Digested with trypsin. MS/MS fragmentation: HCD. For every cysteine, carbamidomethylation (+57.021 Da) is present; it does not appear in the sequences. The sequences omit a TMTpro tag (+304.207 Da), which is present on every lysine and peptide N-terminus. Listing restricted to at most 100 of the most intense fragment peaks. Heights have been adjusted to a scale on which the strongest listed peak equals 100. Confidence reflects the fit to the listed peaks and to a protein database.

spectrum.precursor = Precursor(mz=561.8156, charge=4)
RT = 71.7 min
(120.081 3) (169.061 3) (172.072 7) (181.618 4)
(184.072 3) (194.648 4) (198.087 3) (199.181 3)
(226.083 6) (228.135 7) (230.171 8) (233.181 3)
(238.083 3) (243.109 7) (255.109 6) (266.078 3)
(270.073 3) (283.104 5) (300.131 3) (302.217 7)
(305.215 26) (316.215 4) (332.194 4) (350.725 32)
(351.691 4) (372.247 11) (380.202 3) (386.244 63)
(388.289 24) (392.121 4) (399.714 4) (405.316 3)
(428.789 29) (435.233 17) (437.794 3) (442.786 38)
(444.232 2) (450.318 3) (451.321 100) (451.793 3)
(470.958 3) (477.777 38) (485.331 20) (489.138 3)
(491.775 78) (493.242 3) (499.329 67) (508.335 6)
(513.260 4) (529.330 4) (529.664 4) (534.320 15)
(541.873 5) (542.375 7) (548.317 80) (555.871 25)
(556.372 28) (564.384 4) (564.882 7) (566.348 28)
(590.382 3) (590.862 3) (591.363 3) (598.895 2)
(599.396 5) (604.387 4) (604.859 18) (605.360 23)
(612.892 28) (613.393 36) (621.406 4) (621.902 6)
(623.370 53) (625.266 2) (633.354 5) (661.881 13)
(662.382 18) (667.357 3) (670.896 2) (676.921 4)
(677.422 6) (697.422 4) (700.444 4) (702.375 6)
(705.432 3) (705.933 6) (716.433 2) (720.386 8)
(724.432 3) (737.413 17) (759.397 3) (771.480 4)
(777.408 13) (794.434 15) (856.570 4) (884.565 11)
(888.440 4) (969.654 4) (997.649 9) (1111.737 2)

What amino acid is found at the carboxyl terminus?
Lysine (K).

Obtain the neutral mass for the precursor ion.
2243.233 Da. Working: subtract the proton mass 1.00728 from the m/z, then multiply by 4.

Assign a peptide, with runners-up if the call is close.
RGIS[+79.9663]ALLLNQGNGDK
Confidence: firm, 99%

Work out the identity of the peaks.
451.321	y1
566.348	y2
623.370	y3
737.413	y4
794.434	y5
316.215	b3^2+
399.714	b4^2+
435.233	b5^2+
491.775	b6^2+
548.317	b7^2+
604.859	b8^2+
661.881	b9^2+
605.360	y3-18
720.386	y4-17
777.408	y5-17
700.444	b4-98
350.725	b4-98^2+
771.480	b5-98
386.244	b5-98^2+
884.565	b6-98
442.786	b6-98^2+
997.649	b7-98
499.329	b7-98^2+
555.871	b8-98^2+
612.892	b9-98^2+
676.921	b10-98^2+
705.432	b11-98^2+
172.072	int(GN)
228.135	int(LN)
243.109	int(NQ)
300.131	int(NQG)
305.215	intact tag
556.372	b8-98^2+ isotope
613.393	b9-98^2+ isotope
662.382	b9^2+ isotope
677.422	b10-98^2+ isotope

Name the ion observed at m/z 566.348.
The signal at m/z 566.348 is annotated y2: the last 2 residues (DK), charge 1+.

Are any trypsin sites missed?
Uncut after R1; total 1.

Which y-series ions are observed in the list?
y1, y2, y3, y4 and y5.

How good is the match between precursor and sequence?
Against the calculated m/z of 561.8144, the error is +2.2 ppm.